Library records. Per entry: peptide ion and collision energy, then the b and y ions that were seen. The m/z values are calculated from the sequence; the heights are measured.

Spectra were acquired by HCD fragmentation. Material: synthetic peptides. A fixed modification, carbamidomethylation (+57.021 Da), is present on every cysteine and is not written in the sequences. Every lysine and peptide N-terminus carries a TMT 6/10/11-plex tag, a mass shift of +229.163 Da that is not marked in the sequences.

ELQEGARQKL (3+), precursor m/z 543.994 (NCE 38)
- Ion at 359.213, int. 25 [b1]
- Ion at 451.293, int. 100 [y6²⁺]
- Ion at 472.297, int. 25 [b2]
- Ion at 489.360, int. 25 [y2]
- Ion at 507.283, int. 12 [b7²⁺]
- Ion at 579.843, int. 12 [y8²⁺]
- Ion at 600.355, int. 38 [b3]
- Ion at 617.418, int. 25 [y3]
- Ion at 636.385, int. 38 [y9²⁺]
- Ion at 729.398, int. 50 [b4]
- Ion at 786.419, int. 12 [b5]

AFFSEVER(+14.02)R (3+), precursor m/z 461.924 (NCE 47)
- Ion at 173.121, int. 22 [y2²⁺]
- Ion at 175.119, int. 67 [y1]
- Ion at 237.643, int. 1 [y3²⁺]
- Ion at 287.177, int. 8 [y4²⁺]
- Ion at 301.207, int. 100 [b1]
- Ion at 345.236, int. 3 [y2]
- Ion at 351.698, int. 1 [y5²⁺]
- Ion at 395.214, int. 2 [y6²⁺]
- Ion at 448.276, int. 61 [b2]
- Ion at 468.749, int. 2 [y7²⁺]
- Ion at 474.278, int. 1 [y3]
- Ion at 595.344, int. 14 [b3]
- Ion at 682.376, int. 7 [b4]
- Ion at 811.419, int. 3 [b5]

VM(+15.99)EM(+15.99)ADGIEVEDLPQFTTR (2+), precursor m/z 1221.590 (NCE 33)
- Ion at 175.119, int. 8 [y1]
- Ion at 276.167, int. 5 [y2]
- Ion at 329.239, int. 28 [b1]
- Ion at 377.214, int. 5 [y3]
- Ion at 476.274, int. 6 [b2]
- Ion at 524.283, int. 4 [y4]
- Ion at 605.317, int. 8 [b3]
- Ion at 652.341, int. 1 [y5]
- Ion at 749.394, int. 32 [y6]
- Ion at 752.352, int. 3 [b4]
- Ion at 823.389, int. 2 [b5]
- Ion at 862.478, int. 100 [y7]
- Ion at 938.416, int. 14 [b6]
- Ion at 977.505, int. 11 [y8]
- Ion at 1106.548, int. 7 [y9]
- Ion at 1205.616, int. 9 [y10]
- Ion at 1237.564, int. 3 [b9]
- Ion at 1334.659, int. 6 [y11]
- Ion at 1447.743, int. 2 [y12]
- Ion at 1504.764, int. 20 [y13]
- Ion at 1580.702, int. 4 [b12]
- Ion at 1619.791, int. 3 [y14]
- Ion at 1690.828, int. 2 [y15]

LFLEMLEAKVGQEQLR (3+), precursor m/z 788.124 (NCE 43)
- Ion at 175.119, int. 67 [y1]
- Ion at 288.203, int. 11 [y2]
- Ion at 343.254, int. 100 [b1]
- Ion at 416.262, int. 32 [y3]
- Ion at 490.323, int. 65 [b2]
- Ion at 545.304, int. 7 [y4]
- Ion at 593.859, int. 5 [y8²⁺]
- Ion at 603.407, int. 31 [b3]
- Ion at 629.377, int. 21 [y9²⁺]
- Ion at 673.363, int. 6 [y5]
- Ion at 693.899, int. 6 [y10²⁺]
- Ion at 730.384, int. 29 [y6]
- Ion at 732.449, int. 65 [b4]
- Ion at 750.441, int. 5 [y11²⁺]
- Ion at 767.459, int. 16 [b9²⁺]
- Ion at 815.961, int. 8 [y12²⁺]
- Ion at 816.994, int. 5 [b10²⁺]
- Ion at 829.453, int. 20 [y7]
- Ion at 845.504, int. 4 [b11²⁺]
- Ion at 863.490, int. 30 [b5]
- Ion at 880.482, int. 4 [y13²⁺]
- Ion at 909.534, int. 4 [b12²⁺]
- Ion at 937.024, int. 4 [y14²⁺]
- Ion at 974.055, int. 3 [b13²⁺]
- Ion at 976.574, int. 12 [b6]
- Ion at 1010.559, int. 9 [y15²⁺]
- Ion at 1038.084, int. 2 [b14²⁺]
- Ion at 1094.626, int. 3 [b15²⁺]
- Ion at 1105.616, int. 15 [b7]
- Ion at 1176.654, int. 5 [b8]
- Ion at 1186.711, int. 4 [y8]
- Ion at 1257.748, int. 7 [y9]
- Ion at 1386.790, int. 6 [y10]
- Ion at 1499.874, int. 3 [y11]
- Ion at 1630.915, int. 2 [y12]

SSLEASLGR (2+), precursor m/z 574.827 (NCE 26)
- Ion at 175.119, int. 27 [y1]
- Ion at 317.202, int. 19 [b1]
- Ion at 404.234, int. 10 [b2]
- Ion at 432.257, int. 8 [y4]
- Ion at 503.294, int. 76 [y5]
- Ion at 517.318, int. 17 [b3]
- Ion at 646.361, int. 100 [b4]
- Ion at 717.398, int. 30 [b5]
- Ion at 804.430, int. 62 [b6]
- Ion at 832.452, int. 36 [y8]
- Ion at 917.514, int. 37 [b7]
- Ion at 974.536, int. 56 [b8]